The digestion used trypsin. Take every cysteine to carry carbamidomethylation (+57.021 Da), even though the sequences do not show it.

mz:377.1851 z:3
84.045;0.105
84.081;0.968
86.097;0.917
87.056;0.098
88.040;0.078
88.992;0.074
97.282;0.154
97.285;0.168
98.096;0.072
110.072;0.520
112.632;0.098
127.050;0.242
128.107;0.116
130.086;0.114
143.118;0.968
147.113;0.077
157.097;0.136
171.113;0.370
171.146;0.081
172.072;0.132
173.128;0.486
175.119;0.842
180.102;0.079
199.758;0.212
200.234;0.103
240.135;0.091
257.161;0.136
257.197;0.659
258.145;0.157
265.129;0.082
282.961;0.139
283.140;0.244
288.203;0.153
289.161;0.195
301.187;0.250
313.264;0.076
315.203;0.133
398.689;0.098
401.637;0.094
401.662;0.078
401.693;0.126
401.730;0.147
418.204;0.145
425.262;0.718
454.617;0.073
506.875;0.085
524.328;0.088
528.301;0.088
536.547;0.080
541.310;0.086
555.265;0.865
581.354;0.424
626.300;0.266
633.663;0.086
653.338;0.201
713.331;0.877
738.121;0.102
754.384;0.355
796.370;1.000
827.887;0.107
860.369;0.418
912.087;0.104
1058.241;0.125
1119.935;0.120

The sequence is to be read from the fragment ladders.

For precursor m/z 377.1851 and charge 3+: neutral mass 1128.533 Da.

y series, reading in from the C-terminus, initial value water plus a proton (19.018):
y1 175.119: +156.101 = R
y2 289.161: +114.042 = N
y3 418.204: +129.043 = E
y4 555.265: +137.061 = H
y5 626.300: +71.035 = A
y6 713.331: +87.031 = S
y7 860.369: +147.038 = M(+15.99)
From the end of the y ladder to the whole peptide (MH+): 269.17 = a mass that would fit L/I + R

These singly charged ions give only part of the sequence: <269.17>M(ox)SAHENR.

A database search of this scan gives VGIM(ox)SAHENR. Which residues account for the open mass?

- VGI: calculated 269.174, observed 269.17
The peptide's calculated mass is 1128.535 Da.

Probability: 0.99
What each peak is:
Imm-E-H2O 84.045
Imm-L/I 86.097
Imm-N 87.056
Imm-H 110.072
b(2)+ 157.097
y(1)+ 175.119
y(2)+ 289.161
y(3)+ 418.204
y(4)+ 555.265
y(5)+ 626.300
y(6)+ 713.331
y(7)-CH4SO+ 796.370
y(7)+ 860.369